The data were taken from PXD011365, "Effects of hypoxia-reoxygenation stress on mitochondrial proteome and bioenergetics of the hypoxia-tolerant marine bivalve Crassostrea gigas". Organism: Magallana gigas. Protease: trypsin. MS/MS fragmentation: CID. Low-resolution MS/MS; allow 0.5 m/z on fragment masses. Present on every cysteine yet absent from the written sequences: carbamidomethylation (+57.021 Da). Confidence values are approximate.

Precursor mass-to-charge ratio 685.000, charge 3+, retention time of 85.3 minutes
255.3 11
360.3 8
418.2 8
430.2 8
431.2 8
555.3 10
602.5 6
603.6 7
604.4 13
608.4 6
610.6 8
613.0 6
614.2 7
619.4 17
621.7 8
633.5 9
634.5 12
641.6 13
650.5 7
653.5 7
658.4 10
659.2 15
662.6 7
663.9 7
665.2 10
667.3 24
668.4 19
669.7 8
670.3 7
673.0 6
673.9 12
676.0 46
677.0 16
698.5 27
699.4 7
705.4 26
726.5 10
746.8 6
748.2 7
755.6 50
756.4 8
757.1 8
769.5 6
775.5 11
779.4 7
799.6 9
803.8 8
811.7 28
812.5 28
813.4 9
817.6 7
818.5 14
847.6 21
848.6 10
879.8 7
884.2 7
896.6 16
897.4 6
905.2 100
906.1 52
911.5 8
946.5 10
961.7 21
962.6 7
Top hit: MLDALNGAD[Methyl]NKVECAYVR (likely, 70%) / MLDALNGADNK[Methyl]VECAYVR (long shot, 15%)
From protein: Malate dehydrogenase, mitochondrial (CGI_10015004, K1R4Z3)
Position in protein: 206-223
Protein's organism: Magallana gigas
Annotated peaks (first sequence):
255.3 11 none
360.3 8 b3
418.2 8 none
430.2 8 none
431.2 8 b4
555.3 10 none
602.5 6 none
603.6 7 none
604.4 13 none
608.4 6 none
610.6 8 none
613.0 6 none
614.2 7 none
619.4 17 none
621.7 8 none
633.5 9 none
634.5 12 y10(2+)
641.6 13 none
650.5 7 y5-H2O
653.5 7 none
658.4 10 b6
659.2 15 none
662.6 7 none
663.9 7 none
665.2 10 none
667.3 24 none
668.4 19 none
669.7 8 none
670.3 7 none
673.0 6 none
673.9 12 none
676.0 46 none
677.0 16 none
698.5 27 y12(2+)
699.4 7 none
705.4 26 none
726.5 10 none
746.8 6 none
748.2 7 none
755.6 50 y13(2+)
756.4 8 none
757.1 8 none
769.5 6 b8-NH3
775.5 11 none
779.4 7 y6-H2O
799.6 9 none
803.8 8 none
811.7 28 none
812.5 28 none
813.4 9 none
817.6 7 none
818.5 14 none
847.6 21 y15(2+)
848.6 10 none
879.8 7 none
884.2 7 none
896.6 16 y7
897.4 6 y7 13C
905.2 100 y16(2+)
906.1 52 none
911.5 8 none
946.5 10 none
961.7 21 y17(2+)
962.6 7 none